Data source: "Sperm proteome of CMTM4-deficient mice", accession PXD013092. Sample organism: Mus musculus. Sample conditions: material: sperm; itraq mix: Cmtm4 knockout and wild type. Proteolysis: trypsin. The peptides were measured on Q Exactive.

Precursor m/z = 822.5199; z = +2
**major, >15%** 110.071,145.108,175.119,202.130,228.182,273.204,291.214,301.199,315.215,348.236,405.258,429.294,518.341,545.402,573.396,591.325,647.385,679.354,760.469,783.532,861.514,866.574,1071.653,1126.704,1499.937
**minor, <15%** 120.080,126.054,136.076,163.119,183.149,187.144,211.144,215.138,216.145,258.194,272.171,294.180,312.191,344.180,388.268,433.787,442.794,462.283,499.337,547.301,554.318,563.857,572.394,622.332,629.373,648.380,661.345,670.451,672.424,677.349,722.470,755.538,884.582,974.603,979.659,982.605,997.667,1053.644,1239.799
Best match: (itraq4)-GVK(itraq4)PITLELGGK(itraq4)
Chance of being right: 99%
Close rivals: none in contention
Calculated monoisotopic mass: 1643.0347 Da; Intensity explained: 72%; Bonds covered: 11 of 11; Measured neutral mass: 1643.025 Da
Fragment ions: {"145.108": "tag ion", "183.149": "int PI-CO", "187.144": "int IT-CO", "202.130": "b1", "211.144": "int PI", "215.138": "int IT", "273.204": "a2", "291.214": "y1", "294.180": "int PIT-H2O", "301.199": "b2", "312.191": "int PIT", "344.180": "int TLE", "348.236": "y2", "405.258": "y3", "433.787": "b6-H2O²⁺", "442.794": "b6²⁺", "499.337": "b7²⁺", "518.341": "y4", "545.402": "a3", "554.318": "int PITLE", "563.857": "b8²⁺", "573.396": "b3", "629.373": "y5-H2O", "647.385": "y5", "670.451": "b4", "672.424": "y10²⁺", "755.538": "a5", "760.469": "y6", "783.532": "b5", "861.514": "y7", "866.574": "b6-H2O", "884.582": "b6", "974.603": "y8", "979.659": "b7-H2O", "997.667": "b7", "1053.644": "y9-H2O", "1071.653": "y9", "1126.704": "b8", "1239.799": "b9"}